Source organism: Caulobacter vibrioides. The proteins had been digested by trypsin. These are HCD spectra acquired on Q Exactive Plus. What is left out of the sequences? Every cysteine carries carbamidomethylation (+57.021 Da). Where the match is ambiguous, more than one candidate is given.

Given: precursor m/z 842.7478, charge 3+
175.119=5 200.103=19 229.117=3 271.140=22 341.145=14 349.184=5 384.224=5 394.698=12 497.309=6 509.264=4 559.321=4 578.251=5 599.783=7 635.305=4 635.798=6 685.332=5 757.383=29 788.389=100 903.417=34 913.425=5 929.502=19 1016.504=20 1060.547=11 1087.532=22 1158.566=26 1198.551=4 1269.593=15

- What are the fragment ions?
  y1 175.119, y3 349.184, y5 578.251, y7 788.389, y7(2+) 394.698, y8 903.417, y9 1016.504, y10 1087.532, y11 1158.566, b2 200.103, b3 271.140, b4 384.224, b5 497.309, b9 913.425, b12 1198.551, b13 1269.593, internal LD 229.117

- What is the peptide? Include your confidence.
  AQALLDEGDVEGAVAALDPLNDSSR
Posterior probability: 99%
Alternative assignments: nothing close

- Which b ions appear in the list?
  b2, b3, b4, b5, b9, b12 and b13.